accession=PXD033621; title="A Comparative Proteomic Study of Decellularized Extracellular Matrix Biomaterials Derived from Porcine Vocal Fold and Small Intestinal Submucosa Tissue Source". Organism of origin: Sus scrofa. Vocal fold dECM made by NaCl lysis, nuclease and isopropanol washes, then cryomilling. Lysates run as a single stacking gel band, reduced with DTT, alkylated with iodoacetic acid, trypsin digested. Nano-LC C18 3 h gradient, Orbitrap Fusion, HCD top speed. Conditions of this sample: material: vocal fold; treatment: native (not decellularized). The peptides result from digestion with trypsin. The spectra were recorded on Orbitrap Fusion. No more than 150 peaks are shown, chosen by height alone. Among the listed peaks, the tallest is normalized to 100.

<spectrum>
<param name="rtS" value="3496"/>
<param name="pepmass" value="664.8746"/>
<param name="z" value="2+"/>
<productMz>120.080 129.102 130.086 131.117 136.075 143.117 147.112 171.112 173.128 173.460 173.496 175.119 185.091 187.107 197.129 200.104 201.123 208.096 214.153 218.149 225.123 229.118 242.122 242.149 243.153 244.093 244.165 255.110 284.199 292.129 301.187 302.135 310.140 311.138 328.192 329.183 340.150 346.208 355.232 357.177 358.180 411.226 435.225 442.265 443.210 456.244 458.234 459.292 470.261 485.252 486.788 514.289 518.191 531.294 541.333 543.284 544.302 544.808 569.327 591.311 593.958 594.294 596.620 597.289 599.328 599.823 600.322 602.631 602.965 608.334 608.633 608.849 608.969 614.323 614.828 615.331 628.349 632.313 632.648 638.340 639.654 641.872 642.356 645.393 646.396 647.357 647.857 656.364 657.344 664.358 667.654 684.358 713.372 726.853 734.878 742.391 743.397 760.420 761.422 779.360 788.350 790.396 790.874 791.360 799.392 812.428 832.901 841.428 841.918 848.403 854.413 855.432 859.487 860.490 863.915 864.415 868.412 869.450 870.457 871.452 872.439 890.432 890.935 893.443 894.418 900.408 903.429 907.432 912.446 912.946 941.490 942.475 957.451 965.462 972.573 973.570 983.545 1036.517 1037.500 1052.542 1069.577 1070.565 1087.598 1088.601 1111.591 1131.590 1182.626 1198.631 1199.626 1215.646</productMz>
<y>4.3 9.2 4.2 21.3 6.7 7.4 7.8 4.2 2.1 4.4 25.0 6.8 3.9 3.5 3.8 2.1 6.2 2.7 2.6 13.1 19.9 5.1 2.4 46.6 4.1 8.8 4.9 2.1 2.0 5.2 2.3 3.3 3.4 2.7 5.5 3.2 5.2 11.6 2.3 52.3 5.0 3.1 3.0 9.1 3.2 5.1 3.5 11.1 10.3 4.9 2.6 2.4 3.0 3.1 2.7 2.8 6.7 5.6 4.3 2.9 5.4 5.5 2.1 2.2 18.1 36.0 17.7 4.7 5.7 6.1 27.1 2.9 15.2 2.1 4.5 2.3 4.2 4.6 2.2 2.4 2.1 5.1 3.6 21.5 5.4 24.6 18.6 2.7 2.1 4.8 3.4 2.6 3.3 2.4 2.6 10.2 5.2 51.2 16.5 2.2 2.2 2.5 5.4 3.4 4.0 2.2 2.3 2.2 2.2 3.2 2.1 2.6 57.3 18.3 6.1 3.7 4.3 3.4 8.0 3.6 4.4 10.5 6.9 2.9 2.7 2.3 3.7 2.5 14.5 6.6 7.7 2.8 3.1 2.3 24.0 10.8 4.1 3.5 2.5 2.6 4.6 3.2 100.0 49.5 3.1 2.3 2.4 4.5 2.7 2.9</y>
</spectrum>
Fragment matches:
mz,ion
1087.598,y(9)
859.487,y(7)
357.177,b(3)
760.420,y(6)
1088.601,y(9) M+1
242.149,b(2)
599.823,y(10)-NH3++
972.573,y(8)
645.393,y(5)
225.123,b(2)-NH3
860.490,y(7) M+1
599.328,y(10)-H2O++
600.322,y(10)-NH3++ M+1
761.422,y(6) M+1
218.149,y(2)
346.208,y(3)
459.292,y(4)
973.570,y(8) M+1
470.261,b(4)
129.102,y(1)-H2O
442.265,y(4)-NH3
244.093,int(QD)
870.457,b(7)
147.112,y(1)
544.302,y(9)++
201.123,y(2)-NH3
608.334,y(10)++
544.808,y(9)++ M+1
646.396,y(5) M+1
340.150,b(3)-NH3
229.118,int(DL)
456.244,int(QDLV)
358.180,b(3) M+1
1198.631,y(10)-NH3
569.327,b(5)
130.086,y(1)-NH3
243.153,b(2) M+1
983.545,b(8)
302.135,int(DK(cm))
443.210,int(DLVD)
329.183,a(3)
1070.565,y(9)-NH3
1111.591,b(9)
1215.646,y(10)
656.364,parent-NH3++
541.333,a(5)
1199.626,y(10)-NH3 M+1
214.153,a(2)
486.788,y(8)++
684.358,b(6)
514.289,int(LVDK(cm))
1182.626,b(10)
200.104,int(QA)
Peptide matches:
1. LQDLVDK(cm)LQAK - 75%